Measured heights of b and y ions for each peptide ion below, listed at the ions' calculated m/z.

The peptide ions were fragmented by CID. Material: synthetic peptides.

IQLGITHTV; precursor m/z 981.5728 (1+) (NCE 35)
355.234/1 b_3+,
356.193/11 y_3+,
412.255/2 b_4+,
457.241/23 y_4+,
525.340/3 b_5+,
570.325/4 y_5+,
626.387/8 b_6+,
627.346/18 y_6+,
740.430/48 y_7+,
763.446/62 b_7+,
864.494/100 b_8+,
868.489/3 y_8+

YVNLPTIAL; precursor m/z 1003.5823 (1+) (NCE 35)
316.223/1 y_3+,
377.182/3 b_3+,
417.271/1 y_4+,
490.266/7 b_4+,
514.324/56 y_5+,
587.319/2 b_5+,
627.408/8 y_6+,
688.366/7 b_6+,
741.451/9 y_7+,
801.451/100 b_7+,
840.519/1 y_8+,
872.488/68 b_8+

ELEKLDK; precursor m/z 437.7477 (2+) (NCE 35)
147.113/11 y_1+,
243.134/4 b_2+,
252.163/2 y_4++,
262.140/8 y_2+,
307.181/100 b_5++,
364.695/2 b_6++,
372.177/6 b_3+,
373.226/11 y_6++,
375.224/10 y_3+,
500.271/1 b_4+,
503.319/11 y_4+,
613.356/28 b_5+,
632.361/16 y_5+,
728.383/22 b_6+,
745.445/3 y_6+

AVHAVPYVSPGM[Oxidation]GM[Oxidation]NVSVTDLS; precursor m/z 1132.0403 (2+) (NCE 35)
334.161/1 y_3+,
379.209/14 b_4+,
435.209/4 y_4+,
478.277/56 b_5+,
534.277/2 y_5+,
575.330/1 b_6+,
613.305/1 b_12++,
621.309/7 y_6+,
715.334/2 b_14++,
720.377/3 y_7+,
738.393/15 b_7+,
772.355/2 b_15++,
821.889/14 b_16++,
834.420/2 y_8+,
837.462/79 b_8+,
914.940/41 b_18++,
924.494/64 b_9+,
965.464/27 b_19++,
981.456/1 y_9+,
1021.547/4 b_10+,
1038.477/11 y_10+,
1046.988/1 y_20++,
1078.568/3 b_11+,
1096.522/1 y_21++,
1185.513/2 y_11+,
1225.603/12 b_12+,
1242.534/4 y_12+,
1282.625/2 b_13+,
1339.587/88 y_13+,
1426.619/100 y_14+,
1429.660/9 b_14+,
1525.687/11 y_15+,
1543.703/5 b_15+,
1642.772/48 b_16+,
1688.751/1 y_16+,
1729.804/8 b_17+,
1785.803/58 y_17+,
1828.872/12 b_18+,
1884.872/2 y_18+,
1929.920/1 b_19+,
1955.909/1 y_19+

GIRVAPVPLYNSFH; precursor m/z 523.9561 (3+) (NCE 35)
156.077/1 y_1+,
171.113/1 b_2+,
249.163/1 b_5++,
297.690/5 b_6++,
303.145/1 y_2+,
327.214/1 b_3+,
334.145/4 y_5++,
347.224/13 b_7++,
390.177/1 y_3+,
395.750/13 b_8++,
426.282/1 b_4+,
439.214/100 y_7++,
452.292/18 b_9++,
488.748/1 y_8++,
497.319/2 b_5+,
504.220/4 y_4+,
533.824/2 b_10++,
537.274/1 y_9++,
590.846/2 b_11++,
594.372/1 b_6+,
622.327/1 y_11++,
634.362/1 b_12++,
667.283/11 y_5+,
693.441/45 b_7+,
700.378/4 y_12++,
707.896/1 b_13++,
780.367/3 y_6+,
790.493/1 b_8+,
877.420/10 y_7+,
903.577/1 b_9+,
976.489/1 y_8+,
1066.641/1 b_10+,
1073.542/1 y_9+

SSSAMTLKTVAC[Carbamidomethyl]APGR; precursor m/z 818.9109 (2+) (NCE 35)
262.103/4 b_3+,
329.193/12 y_3+,
333.140/2 b_4+,
400.230/11 y_4+,
416.211/4 y_8++,
454.231/4 b_9++,
464.181/7 b_5+,
480.258/4 y_9++,
539.284/2 b_11++,
560.261/20 y_5+,
565.229/7 b_6+,
587.324/11 y_11++,
619.299/12 b_12++,
631.298/70 y_6+,
652.844/9 y_12++,
678.313/10 b_7+,
688.363/18 y_13++,
703.344/13 b_14++,
730.366/34 y_7+,
731.855/28 b_15++,
731.879/28 y_14++,
775.395/35 y_15++,
806.408/19 b_8+,
831.414/100 y_8+,
907.455/16 b_9+,
959.509/75 y_9+,
1006.524/17 b_10+,
1072.593/34 y_10+,
1077.561/9 b_11+,
1173.641/27 y_11+,
1237.592/7 b_12+,
1304.681/9 y_12+,
1308.629/11 b_13+,
1375.719/5 y_13+,
1462.703/6 b_15+,
1462.750/6 y_14+

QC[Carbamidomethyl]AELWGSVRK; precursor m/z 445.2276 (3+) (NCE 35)
147.113/2 y_1+,
152.111/1 y_2++,
245.161/6 y_4++,
273.672/25 y_5++,
289.096/2 b_2+,
303.214/2 y_2+,
360.134/1 b_3+,
366.711/48 y_6++,
402.282/8 y_3+,
423.253/73 y_7++,
487.775/65 y_8++,
489.176/13 b_4+,
489.314/13 y_4+,
523.293/100 y_9++,
546.336/51 y_5+,
594.285/10 b_10++,
602.260/4 b_5+,
603.308/7 y_10++,
732.415/5 y_6+,
788.340/1 b_6+,
845.361/1 b_7+,
845.499/1 y_7+,
932.393/1 b_8+,
974.542/1 y_8+,
1031.462/1 b_9+

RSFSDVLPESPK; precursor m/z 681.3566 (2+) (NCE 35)
244.140/18 b_2+,
244.166/18 y_2+,
331.198/21 y_3+,
391.209/1 b_3+,
403.214/1 b_7++,
442.740/1 y_8++,
451.740/1 b_8++,
460.240/2 y_4+,
478.241/1 b_4+,
486.256/1 y_9++,
516.261/1 b_9++,
557.293/62 y_5+,
559.777/1 b_10++,
559.790/1 y_10++,
593.268/53 b_5+,
603.306/1 y_11++,
608.304/1 b_11++,
670.377/9 y_6+,
692.336/13 b_6+,
769.445/33 y_7+,
805.420/100 b_7+,
884.472/1 y_8+,
902.473/2 b_8+,
971.504/1 y_9+,
1031.516/41 b_9+,
1118.548/49 b_10+,
1118.573/49 y_10+,
1205.605/4 y_11+,
1215.600/1 b_11+

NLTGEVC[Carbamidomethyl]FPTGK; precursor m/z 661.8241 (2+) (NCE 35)
204.134/2 y_2+,
228.134/19 b_2+,
305.182/2 y_3+,
329.182/11 b_3+,
355.171/1 y_6++,
386.203/2 b_4+,
402.235/35 y_4+,
515.246/18 b_5+,
548.261/42 y_10++,
549.303/23 y_5+,
604.803/11 y_11++,
614.314/19 b_6+,
709.334/39 y_6+,
774.345/11 b_7+,
808.402/36 y_7+,
921.413/18 b_8+,
937.445/12 y_8+,
994.466/68 y_9+,
1018.466/1 b_9+,
1095.514/100 y_10+,
1119.514/5 b_10+,
1176.535/6 b_11+,
1208.598/1 y_11+

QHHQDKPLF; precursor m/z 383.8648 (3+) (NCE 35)
166.086/70 y_1+,
202.095/1 b_3++,
266.125/4 b_2+,
279.170/7 y_2+,
310.176/16 y_5++,
323.638/5 b_5++,
374.205/100 y_6++,
376.223/4 y_3+,
403.184/4 b_3+,
436.212/6 b_7++,
442.735/11 y_7++,
492.754/37 b_8++,
504.318/4 y_4+,
511.264/2 y_8++,
619.345/11 y_5+,
747.404/1 y_6+,
871.417/1 b_7+

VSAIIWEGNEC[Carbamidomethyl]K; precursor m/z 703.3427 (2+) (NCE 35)
258.145/4 b_3+,
307.143/8 y_2+,
368.650/1 y_6++,
371.229/21 b_4+,
436.186/4 y_3+,
461.690/1 y_7++,
484.313/25 b_5+,
518.232/2 y_8++,
550.229/9 y_4+,
574.774/2 y_9++,
607.250/44 y_5+,
610.292/4 y_10++,
653.808/4 y_11++,
670.392/14 b_6+,
736.293/32 y_6+,
799.435/18 b_7+,
856.456/5 b_8+,
922.372/100 y_7+,
970.499/4 b_9+,
1035.456/57 y_8+,
1099.542/7 b_10+,
1148.541/7 y_9+,
1219.578/4 y_10+,
1259.573/5 b_11+,
1306.610/1 y_11+

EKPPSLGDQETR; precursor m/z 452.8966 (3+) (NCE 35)
129.576/2 b_2++,
138.587/1 y_2++,
175.119/11 y_1+,
178.102/1 b_3++,
203.108/2 y_3++,
226.629/1 b_4++,
258.145/19 b_2+,
267.138/32 y_4++,
270.145/1 b_5++,
276.167/43 y_2+,
324.651/34 y_5++,
326.687/3 b_6++,
353.162/76 y_6++,
355.198/4 b_3+,
405.209/74 y_3+,
409.704/33 y_7++,
412.711/12 b_8++,
453.220/1 y_8++,
476.740/3 b_9++,
501.746/8 y_9++,
533.268/59 y_4+,
539.282/3 b_5+,
541.262/30 b_10++,
550.273/100 y_10++,
614.320/2 y_11++,
648.295/25 y_5+,
652.366/5 b_6+,
705.316/53 y_6+,
709.388/2 b_7+,
818.400/1 y_7+,
824.415/8 b_8+,
905.432/1 y_8+,
952.473/1 b_9+

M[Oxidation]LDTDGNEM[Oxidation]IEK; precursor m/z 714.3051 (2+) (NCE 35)
261.127/27 b_2+,
276.155/12 y_2+,
376.154/27 b_3+,
389.239/14 y_3+,
390.184/3 y_6++,
476.208/1 y_8++,
477.201/18 b_4+,
526.732/3 y_9++,
536.275/20 y_4+,
584.245/5 y_10++,
592.228/39 b_5+,
640.787/4 y_11++,
649.250/6 b_6+,
665.317/23 y_5+,
763.293/7 b_7+,
779.360/11 y_6+,
836.382/82 y_7+,
892.335/10 b_8+,
951.409/61 y_8+,
1039.371/10 b_9+,
1052.456/73 y_9+,
1152.455/16 b_10+,
1167.483/100 y_10+,
1280.568/4 y_11+,
1281.497/19 b_11+

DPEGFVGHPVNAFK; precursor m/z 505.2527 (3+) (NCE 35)
147.113/1 y_1+,
213.087/10 b_2+,
240.134/1 y_4++,
289.668/1 y_5++,
294.181/1 y_2+,
338.195/6 y_6++,
342.130/14 b_3+,
365.218/1 y_3+,
399.151/3 b_4+,
406.724/4 y_7++,
420.188/10 b_8++,
435.235/20 y_8++,
468.714/1 b_9++,
479.261/4 y_4+,
484.769/22 y_9++,
518.248/1 b_10++,
546.219/4 b_5+,
558.303/18 y_10++,
575.270/1 b_11++,
578.330/2 y_5+,
586.814/100 y_11++,
610.788/3 b_12++,
645.288/3 b_6+,
651.336/55 y_12++,
675.382/15 y_6+,
684.323/2 b_13++,
699.862/2 y_13++,
702.309/2 b_7+,
812.441/1 y_7+,
839.368/3 b_8+,
869.463/1 y_8+,
936.421/1 b_9+,
968.531/1 y_9+,
1035.489/1 b_10+,
1220.569/1 b_12+